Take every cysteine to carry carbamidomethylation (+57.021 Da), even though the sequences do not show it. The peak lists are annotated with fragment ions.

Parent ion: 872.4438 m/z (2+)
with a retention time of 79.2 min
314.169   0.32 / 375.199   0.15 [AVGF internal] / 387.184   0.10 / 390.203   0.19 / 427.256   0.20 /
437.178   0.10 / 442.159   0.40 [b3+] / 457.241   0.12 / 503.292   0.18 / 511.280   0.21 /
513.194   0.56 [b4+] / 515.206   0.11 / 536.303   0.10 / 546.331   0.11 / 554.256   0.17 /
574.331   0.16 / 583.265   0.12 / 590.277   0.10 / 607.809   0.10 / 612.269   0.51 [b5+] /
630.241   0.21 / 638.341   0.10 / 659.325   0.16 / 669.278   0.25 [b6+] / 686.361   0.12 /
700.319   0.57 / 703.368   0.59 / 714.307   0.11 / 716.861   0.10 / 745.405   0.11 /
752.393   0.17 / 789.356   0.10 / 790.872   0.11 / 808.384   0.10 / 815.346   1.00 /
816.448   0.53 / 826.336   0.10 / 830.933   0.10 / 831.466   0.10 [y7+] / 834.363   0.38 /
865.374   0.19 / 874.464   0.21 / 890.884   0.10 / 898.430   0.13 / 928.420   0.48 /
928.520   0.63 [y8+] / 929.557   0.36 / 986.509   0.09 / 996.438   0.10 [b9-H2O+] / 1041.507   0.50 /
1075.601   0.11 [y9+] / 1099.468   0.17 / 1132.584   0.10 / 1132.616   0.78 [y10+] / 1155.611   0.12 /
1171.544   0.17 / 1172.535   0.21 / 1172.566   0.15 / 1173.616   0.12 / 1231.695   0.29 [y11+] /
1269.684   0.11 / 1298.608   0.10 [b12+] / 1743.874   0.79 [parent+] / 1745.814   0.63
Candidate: DYYAVGFPTGINIWK [99%]
Formula: C85H118N18O22
Calculated mass: 1742.8668 Da
Mass error: +3.6 ppm
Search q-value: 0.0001
Residues whose order the peaks leave open: D1-Y3, T9-N12, I13-K15

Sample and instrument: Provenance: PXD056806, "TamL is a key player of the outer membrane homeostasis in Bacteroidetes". Sample origin: Flavobacterium johnsoniae. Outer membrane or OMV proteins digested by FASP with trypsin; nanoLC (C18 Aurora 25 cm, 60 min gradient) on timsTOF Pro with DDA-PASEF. Conditions of this sample: medium: CYE medium. Peptides were produced with trypsin as the protease. Acquired on timsTOF Pro.